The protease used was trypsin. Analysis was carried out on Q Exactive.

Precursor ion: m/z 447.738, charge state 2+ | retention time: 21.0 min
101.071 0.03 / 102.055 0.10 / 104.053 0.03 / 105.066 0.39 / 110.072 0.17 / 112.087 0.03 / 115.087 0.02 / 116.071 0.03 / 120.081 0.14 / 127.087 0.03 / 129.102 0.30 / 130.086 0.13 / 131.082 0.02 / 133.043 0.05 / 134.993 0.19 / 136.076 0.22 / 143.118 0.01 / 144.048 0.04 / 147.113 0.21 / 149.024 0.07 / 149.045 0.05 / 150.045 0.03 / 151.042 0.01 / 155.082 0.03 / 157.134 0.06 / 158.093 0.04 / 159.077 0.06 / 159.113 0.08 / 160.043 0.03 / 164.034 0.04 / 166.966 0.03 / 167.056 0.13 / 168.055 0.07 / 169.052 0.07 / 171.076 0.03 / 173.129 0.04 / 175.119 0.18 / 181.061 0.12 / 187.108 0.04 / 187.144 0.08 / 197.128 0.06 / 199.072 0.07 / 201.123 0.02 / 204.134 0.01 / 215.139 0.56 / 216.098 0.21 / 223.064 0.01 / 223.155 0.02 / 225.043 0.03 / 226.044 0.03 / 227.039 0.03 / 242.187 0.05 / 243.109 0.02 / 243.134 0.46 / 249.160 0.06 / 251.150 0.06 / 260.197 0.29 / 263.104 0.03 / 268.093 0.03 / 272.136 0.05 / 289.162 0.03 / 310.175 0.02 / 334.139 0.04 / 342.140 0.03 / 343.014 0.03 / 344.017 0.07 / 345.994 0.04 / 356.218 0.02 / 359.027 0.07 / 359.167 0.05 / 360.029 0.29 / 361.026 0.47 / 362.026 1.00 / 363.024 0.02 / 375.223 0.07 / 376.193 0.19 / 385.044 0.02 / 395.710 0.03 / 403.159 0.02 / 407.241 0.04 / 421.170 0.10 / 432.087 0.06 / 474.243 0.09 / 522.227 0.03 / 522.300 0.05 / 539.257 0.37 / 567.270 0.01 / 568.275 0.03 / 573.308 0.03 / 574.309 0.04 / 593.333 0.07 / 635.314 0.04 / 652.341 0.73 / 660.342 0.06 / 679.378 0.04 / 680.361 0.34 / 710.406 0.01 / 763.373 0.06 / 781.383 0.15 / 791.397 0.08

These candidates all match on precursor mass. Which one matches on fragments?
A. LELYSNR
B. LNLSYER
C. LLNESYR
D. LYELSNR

The answer is A, LELYSNR.

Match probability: 0.99
Identified fragments: imm. E at 102.055; imm. R-NH3 at 112.087; imm. Y at 136.076; y1-NH3 at 158.093; y1 at 175.119; a2 at 215.139; b2 at 243.134; y2-NH3 at 272.136; y2 at 289.162; b3 at 356.218; y3-NH3 at 359.167; y3 at 376.193; y4-NH3 at 522.227; y4 at 539.257; y5-NH3 at 635.314; y5 at 652.341; y6-H2O at 763.373; y6 at 781.383